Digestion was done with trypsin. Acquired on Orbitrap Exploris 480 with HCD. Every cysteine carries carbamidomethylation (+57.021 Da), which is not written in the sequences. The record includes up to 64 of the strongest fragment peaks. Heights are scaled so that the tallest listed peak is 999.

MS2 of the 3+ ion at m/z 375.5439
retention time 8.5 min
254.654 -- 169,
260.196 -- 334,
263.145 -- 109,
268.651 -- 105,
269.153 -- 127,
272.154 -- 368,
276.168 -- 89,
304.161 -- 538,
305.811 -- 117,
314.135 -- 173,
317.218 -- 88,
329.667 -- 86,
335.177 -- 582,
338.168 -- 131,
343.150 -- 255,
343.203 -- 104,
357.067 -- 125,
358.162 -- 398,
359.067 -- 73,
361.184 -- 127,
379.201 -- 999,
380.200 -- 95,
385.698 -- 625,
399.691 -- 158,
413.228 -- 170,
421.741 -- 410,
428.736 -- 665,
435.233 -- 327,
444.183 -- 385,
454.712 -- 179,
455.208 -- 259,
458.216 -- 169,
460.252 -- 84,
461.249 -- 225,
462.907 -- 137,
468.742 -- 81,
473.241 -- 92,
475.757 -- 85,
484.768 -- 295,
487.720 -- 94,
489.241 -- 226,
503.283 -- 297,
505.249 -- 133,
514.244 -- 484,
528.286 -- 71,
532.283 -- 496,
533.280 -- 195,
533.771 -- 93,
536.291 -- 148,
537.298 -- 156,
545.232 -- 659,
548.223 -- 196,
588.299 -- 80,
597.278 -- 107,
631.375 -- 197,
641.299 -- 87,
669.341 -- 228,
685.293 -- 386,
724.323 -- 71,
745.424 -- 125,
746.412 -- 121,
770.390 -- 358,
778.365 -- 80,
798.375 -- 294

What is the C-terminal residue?
The residue is arginine (R).

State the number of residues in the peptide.
The peptide is 11 residues long.

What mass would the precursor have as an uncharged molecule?
1123.610 Da, found by subtracting 1.00728 from the m/z and multiplying the difference by 3.

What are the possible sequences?
GVVVTHANATR, 0.99

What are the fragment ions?
* 385.698 = y7²⁺
* 335.177 = y6²⁺
* 532.283 = y5
* 770.390 = y7
* 435.233 = y8²⁺
* 484.768 = y9²⁺
* 669.341 = y6
* 461.249 = y4
* 276.168 = y2
* 475.757 = b10²⁺
Probable co-eluting peptide: LTGDRDPNKGEGLK, charge 4, m/z 375.70; its peaks: y2 260.196, y3 317.218, y5 503.283, y6 631.375, y7 745.424